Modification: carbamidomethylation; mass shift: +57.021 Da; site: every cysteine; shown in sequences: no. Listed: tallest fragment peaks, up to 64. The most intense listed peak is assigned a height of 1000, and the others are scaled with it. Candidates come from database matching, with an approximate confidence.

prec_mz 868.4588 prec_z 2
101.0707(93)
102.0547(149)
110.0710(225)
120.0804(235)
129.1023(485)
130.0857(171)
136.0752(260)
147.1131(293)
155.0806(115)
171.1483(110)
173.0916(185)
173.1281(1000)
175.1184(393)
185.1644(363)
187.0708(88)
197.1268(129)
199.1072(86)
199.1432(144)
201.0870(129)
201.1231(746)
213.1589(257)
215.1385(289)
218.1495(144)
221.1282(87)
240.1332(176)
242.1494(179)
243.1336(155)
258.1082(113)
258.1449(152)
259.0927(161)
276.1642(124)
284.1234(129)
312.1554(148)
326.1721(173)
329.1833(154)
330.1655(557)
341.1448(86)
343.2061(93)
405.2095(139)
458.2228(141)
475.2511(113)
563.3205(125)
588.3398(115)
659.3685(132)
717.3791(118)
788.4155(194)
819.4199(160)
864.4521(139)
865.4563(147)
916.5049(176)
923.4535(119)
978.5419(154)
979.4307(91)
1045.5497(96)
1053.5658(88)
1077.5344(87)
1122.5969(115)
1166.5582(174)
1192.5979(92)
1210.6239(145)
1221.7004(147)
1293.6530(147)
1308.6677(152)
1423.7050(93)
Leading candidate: SIEITFEKEALQEAK
Reliability: secure, 99%
Modified residues: none | Error: -0.5 ppm | Bond coverage: 12 of 14 | Order taken from the database: S1-I2, Q12-E13
Fragment annotation: immonium Q = 101.0707; immonium E = 102.0547; immonium F = 120.0804; y1-H2O = 129.1023; y1-NH3 = 130.0857; y1 = 147.1131; a2 = 173.1281; b2 = 201.1231; y2 = 218.1495; b3-H2O = 312.1554; y3-H2O = 329.1833; b3 = 330.1655; int FEK = 405.2095; y4-NH3 = 458.2228; y4 = 475.2511; y5 = 588.3398; y6 = 659.3685; y7 = 788.4155; y8 = 916.5049; y9 = 1045.5497; b9 = 1077.5344; y10 = 1192.5979; y11 = 1293.6530

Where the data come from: Sample conditions: run type: standard. Precursor fragmentation: HCD. Origin: chemical peptide synthesis.